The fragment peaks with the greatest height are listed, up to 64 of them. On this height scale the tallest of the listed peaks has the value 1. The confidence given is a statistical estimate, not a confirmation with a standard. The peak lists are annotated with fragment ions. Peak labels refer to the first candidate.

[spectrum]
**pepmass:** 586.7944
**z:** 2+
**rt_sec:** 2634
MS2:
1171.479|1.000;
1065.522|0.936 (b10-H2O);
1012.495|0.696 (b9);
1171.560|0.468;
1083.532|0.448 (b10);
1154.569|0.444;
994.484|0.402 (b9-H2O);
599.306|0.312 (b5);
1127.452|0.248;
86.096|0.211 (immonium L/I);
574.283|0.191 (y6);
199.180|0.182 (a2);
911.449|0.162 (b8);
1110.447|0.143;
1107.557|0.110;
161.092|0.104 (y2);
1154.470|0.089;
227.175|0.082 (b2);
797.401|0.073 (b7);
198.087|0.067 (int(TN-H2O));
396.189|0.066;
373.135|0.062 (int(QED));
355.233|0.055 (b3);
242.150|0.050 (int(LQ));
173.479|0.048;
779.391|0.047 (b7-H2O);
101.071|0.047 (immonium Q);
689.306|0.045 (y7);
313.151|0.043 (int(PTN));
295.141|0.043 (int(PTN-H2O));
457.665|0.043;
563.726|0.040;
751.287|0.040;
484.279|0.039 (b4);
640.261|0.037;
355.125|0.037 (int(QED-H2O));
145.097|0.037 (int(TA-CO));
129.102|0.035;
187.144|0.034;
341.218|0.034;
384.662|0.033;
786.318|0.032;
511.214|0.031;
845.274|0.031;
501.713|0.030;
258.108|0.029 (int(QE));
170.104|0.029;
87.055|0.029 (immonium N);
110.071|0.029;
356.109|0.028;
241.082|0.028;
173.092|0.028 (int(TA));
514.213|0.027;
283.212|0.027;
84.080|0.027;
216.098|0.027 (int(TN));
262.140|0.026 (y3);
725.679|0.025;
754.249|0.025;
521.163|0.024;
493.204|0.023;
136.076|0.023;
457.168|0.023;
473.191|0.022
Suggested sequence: ILQEDPTNTAA (0.99)
Modified residues: none
Precursor mass error: +1.8 ppm
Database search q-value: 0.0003
Source protein: ER membrane protein complex subunit 2 (EMC2, Q15006)
Position in protein: 113-123
Precursor neutral mass: 1171.574 Da
Residues the ladder does not order: P6-T7

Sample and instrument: Material from Homo sapiens was analysed. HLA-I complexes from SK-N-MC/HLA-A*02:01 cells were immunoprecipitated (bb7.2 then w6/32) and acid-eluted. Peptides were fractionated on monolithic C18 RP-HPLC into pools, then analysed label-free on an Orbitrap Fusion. Experimental condition: run type: fraction series; strain: SK-N-MC expressing HLA-A*02:01; material: cells; health: Ewing sarcoma; treatment: untreated; extract: HLA class I peptides (bb7.2 immunoprecipitation); fraction: 10. The peptides were measured without protease digestion. MS/MS acquired on Orbitrap Fusion.